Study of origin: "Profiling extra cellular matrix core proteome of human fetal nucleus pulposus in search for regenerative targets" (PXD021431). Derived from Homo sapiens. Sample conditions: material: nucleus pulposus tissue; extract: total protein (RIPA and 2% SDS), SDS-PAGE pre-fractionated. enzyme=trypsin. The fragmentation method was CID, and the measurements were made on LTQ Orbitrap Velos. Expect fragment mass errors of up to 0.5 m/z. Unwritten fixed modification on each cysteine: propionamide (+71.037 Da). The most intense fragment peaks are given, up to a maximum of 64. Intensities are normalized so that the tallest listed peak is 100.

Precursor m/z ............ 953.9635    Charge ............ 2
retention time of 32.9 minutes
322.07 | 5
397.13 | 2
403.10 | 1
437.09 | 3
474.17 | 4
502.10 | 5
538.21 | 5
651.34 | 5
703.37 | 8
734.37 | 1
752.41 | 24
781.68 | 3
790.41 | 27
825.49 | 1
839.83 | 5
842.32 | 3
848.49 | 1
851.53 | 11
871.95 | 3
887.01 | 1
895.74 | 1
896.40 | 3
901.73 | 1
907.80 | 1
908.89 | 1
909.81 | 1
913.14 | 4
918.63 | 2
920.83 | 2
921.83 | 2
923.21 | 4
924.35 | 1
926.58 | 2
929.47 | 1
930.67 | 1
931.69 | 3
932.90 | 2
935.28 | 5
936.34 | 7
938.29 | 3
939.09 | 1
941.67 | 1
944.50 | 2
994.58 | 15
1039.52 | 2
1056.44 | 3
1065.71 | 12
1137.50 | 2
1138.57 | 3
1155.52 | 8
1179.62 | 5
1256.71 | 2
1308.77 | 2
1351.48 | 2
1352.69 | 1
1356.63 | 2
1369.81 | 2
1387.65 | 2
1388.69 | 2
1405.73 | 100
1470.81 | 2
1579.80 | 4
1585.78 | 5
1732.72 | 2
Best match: IDVCPENAE[+14.0157]VTLTDFR - 0.90
Mods: methylation on E9; Elemental formula: C82H131N21O29S; Calculated mass: 1905.9142 Da; Precursor mass error: -0.9 ppm; Intensity explained: 77%; Cleavages seen: 11 of 15; Observed mass: 1905.912 Da
Ion assignments: 322.07 y2, 437.09 y3, 538.21 y4, 651.34 y5, 752.41 y6, 851.53 y7, 994.58 y8, 1065.71 y9, 1179.62 y10, 1405.73 y12, 703.37 y12++, 1579.80 y13, 790.41 y13++, 502.10 b4, 842.32 b7, 1056.44 b9, 1155.52 b10, 1256.71 b11, 1369.81 b12, 1585.78 b14, 1387.65 y12-H2O, 896.40 b8-NH3, 1039.52 b9-NH3, 1137.50 b10-H2O, 1138.57 b10-NH3, 474.17 a4